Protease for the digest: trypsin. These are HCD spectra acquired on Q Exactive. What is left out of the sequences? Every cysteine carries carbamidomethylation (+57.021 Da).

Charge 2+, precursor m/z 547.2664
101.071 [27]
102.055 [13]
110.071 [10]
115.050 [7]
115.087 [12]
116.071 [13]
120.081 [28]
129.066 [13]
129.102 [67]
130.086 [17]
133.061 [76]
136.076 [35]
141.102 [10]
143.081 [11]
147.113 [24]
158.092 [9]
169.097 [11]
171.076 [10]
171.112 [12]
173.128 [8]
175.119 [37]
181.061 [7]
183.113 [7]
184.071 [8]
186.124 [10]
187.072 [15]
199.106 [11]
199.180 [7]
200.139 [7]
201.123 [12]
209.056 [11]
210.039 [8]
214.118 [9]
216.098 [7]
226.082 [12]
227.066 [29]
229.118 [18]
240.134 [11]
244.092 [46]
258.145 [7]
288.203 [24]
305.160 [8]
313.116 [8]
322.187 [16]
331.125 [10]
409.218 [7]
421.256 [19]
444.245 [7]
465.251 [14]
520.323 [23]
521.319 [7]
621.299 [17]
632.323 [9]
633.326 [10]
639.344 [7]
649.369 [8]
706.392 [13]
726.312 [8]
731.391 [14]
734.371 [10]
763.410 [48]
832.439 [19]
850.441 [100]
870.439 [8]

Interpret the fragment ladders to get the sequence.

In neutral form, the 2+ precursor at m/z 547.2664 has a mass of 1092.518 Da.

y series, reading in from the C-terminus, initial value water plus a proton (19.018):
y1 175.119: +156.101 = R
y2 322.187: +147.068 = F
y3 421.256: +99.069 = V
y4 520.323: +99.067 = V
y5 649.369: +129.046 = E
y6 706.392: +57.023 = G
y7 763.410: +57.018 = G
y8 850.441: +87.031 = S
Whole peptide (MH+) minus the last y ion: 243.08 = a gap consistent with D + Q, or E + N, or G + W

The b series goes from the N-terminus, and its starting value is a proton (1.007):
b2 244.092: +243.085 = a gap consistent with D + Q, or E + N, or G + W
b3 331.125: +87.033 = S

These steps get as far as {243.085}SGGEVVFR, leaving the gaps open.

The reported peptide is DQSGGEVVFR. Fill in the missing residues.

DQ accounts for the 243.085 gap (calc. 243.086).
Whole peptide: calculated 1092.520 Da, measured 1092.518.

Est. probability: 0.99
Interpreted peaks: 175.119 -> y1; 322.187 -> y2; 421.256 -> y3; 520.323 -> y4; 649.369 -> y5; 706.392 -> y6; 763.410 -> y7; 850.441 -> y8; 244.092 -> b2; 331.125 -> b3; 158.092 -> y1-NH3; 305.160 -> y2-NH3; 832.439 -> y8-H2O; 226.082 -> b2-H2O; 227.066 -> b2-NH3; 313.116 -> b3-H2O; 216.098 -> a2; 101.071 -> Q immonium; 102.055 -> E immonium; 120.081 -> F immonium